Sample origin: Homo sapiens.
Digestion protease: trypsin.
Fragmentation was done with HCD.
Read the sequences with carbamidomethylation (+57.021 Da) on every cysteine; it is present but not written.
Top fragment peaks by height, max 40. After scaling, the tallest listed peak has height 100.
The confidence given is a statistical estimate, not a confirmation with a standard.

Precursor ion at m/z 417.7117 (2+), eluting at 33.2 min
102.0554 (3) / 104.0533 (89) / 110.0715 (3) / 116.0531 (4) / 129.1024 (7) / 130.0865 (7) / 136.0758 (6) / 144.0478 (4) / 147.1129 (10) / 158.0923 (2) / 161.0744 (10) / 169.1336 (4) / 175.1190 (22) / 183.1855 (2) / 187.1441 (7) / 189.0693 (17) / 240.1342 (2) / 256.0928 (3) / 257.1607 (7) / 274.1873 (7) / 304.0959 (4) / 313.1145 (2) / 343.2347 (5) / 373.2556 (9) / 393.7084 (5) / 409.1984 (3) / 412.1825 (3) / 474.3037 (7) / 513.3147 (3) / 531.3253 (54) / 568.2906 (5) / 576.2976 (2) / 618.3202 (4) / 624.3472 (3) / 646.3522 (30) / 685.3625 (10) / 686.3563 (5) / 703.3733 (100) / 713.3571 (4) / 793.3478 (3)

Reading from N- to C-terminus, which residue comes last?
The residue is arginine (R).

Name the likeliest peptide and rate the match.
MGN(+0.98)GTVVR
Chance of being right: 99%

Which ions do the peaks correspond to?
175.1190	y1
274.1873	y2
373.2556	y3
474.3037	y4
531.3253	y5
646.3522	y6
703.3733	y7
189.0693	b2
304.0959	b3
158.0923	y1-NH3
257.1607	y2-NH3
513.3147	y5-H2O
685.3625	y7-H2O
161.0744	a2
409.1984	precursor-NH3++
104.0533	imm(M)

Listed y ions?
y1, y2, y3, y4, y5, y6 and y7.

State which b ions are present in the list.
b2 and b3.

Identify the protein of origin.
Galectin-4 (LGALS4, P56470), residues 241 to 248.

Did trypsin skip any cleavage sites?
None present.